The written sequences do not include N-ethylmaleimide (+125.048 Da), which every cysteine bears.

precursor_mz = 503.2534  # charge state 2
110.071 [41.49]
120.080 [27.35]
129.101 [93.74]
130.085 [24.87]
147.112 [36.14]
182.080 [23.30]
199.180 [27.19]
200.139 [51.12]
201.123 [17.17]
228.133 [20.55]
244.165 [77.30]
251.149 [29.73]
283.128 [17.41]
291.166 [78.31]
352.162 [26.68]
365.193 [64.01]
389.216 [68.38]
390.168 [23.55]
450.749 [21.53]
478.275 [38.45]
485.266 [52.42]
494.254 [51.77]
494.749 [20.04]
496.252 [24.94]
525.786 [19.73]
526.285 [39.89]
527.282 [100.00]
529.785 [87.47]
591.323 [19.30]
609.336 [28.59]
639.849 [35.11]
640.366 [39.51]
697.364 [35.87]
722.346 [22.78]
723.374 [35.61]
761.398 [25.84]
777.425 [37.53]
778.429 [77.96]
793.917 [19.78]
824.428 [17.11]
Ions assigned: H immonium 110.071; y1 182.080; y2 283.128; p-H2O^2+ 494.254; p-NH3^2+ 494.749; b5 496.252; b6-H2O 591.323; b6 609.336; b7 723.374; b8 824.428
Possible identities:
1. HASVTLNTY, 0.70

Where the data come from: Organisms in this study: Yarrowia lipolytica and Rhodotorula toruloides. Sample details: strain: IFO0880; material: cells; method: label-free data-dependent acquisition, Orbitrap Fusion Lumos. The enzyme used for digestion was trypsin. MS/MS fragmentation: HCD.